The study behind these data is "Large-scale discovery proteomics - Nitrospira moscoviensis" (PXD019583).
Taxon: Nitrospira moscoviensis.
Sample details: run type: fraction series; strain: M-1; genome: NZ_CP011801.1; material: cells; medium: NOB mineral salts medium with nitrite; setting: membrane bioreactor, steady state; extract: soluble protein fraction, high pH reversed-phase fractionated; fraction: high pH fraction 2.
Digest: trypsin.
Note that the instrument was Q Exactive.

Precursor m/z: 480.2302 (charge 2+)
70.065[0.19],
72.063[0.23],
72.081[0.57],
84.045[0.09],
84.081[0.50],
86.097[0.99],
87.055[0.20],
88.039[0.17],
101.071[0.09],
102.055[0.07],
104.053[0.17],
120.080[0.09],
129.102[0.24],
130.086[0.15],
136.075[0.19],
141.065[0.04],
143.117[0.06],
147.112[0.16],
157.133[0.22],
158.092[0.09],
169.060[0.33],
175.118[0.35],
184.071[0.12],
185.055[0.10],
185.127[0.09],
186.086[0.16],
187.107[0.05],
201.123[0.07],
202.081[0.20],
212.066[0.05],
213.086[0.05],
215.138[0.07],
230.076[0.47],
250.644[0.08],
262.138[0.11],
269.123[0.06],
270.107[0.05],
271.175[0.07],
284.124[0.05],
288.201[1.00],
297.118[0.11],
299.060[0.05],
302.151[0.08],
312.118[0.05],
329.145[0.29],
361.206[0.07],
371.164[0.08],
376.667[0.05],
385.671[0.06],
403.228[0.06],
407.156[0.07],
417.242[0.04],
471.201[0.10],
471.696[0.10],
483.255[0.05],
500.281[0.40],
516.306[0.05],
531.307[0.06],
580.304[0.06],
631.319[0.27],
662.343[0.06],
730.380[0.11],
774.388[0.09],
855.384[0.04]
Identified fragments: [(288.201, "y2"), (86.097, "Imm-L/I"), (72.081, "Imm-V"), (230.076, "b2"), (500.281, "y4"), (175.118, "y1"), (329.145, "b3"), (631.319, "y5"), (87.055, "a1"), (202.081, "a2"), (70.065, "Imm-P"), (104.053, "Imm-M"), (88.039, "Imm-D"), (158.092, "y1-NH3"), (250.644, "y4²⁺"), (271.175, "y2-NH3"), (403.228, "y3"), (213.086, "int(PD)"), (483.255, "y4-NH3"), (312.118, "b3-NH3"), (212.066, "b2-H2O")]
Sequences that fit:
1. NDVMPDLR (0.99)
Molecular formula: C39H66N12O14S | Theoretical neutral mass: 958.4542 Da | Mass error: -8.7 ppm | Explained intensity: 55% | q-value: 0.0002 | From protein: Plastocyanin-like domain-containing protein (NITMOv2_3660, A0A0K2GHG0) | Location: 543-550 | Stretches of unproven order: N1-D2